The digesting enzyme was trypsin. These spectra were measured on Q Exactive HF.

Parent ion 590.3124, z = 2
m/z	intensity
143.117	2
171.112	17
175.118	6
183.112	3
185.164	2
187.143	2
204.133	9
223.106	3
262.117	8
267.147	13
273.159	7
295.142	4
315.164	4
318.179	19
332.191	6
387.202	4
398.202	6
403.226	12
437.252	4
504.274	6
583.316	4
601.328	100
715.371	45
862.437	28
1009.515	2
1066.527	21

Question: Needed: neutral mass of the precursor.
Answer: Using (m/z − 1.00728) × 2, the mass is 1178.610 Da.

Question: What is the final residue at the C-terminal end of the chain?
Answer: K = lysine.

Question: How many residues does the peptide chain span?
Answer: Number of residues: 11.

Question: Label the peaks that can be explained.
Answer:
m/z 601.328: y6
m/z 715.371: y7
m/z 862.437: y8
m/z 1066.527: y10
m/z 318.179: b3
m/z 171.112: b2
m/z 267.147: internal FF-CO
m/z 403.226: y4
m/z 204.133: y2
m/z 262.117: internal FN
m/z 504.274: y5
m/z 398.202: internal PTAQ
m/z 332.191: y3
m/z 295.142: internal FF
m/z 583.316: y6-H2O
m/z 315.164: y3-NH3
m/z 143.117: a2

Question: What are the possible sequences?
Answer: IGFFNPTAQGK (0.99)

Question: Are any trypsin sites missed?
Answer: Zero.

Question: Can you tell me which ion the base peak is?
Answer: It is y6 at m/z 601.328: the last 6 residues (PTAQGK), charge 1+.

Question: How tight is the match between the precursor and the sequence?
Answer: Computed m/z 590.3115, giving +1.6 ppm error.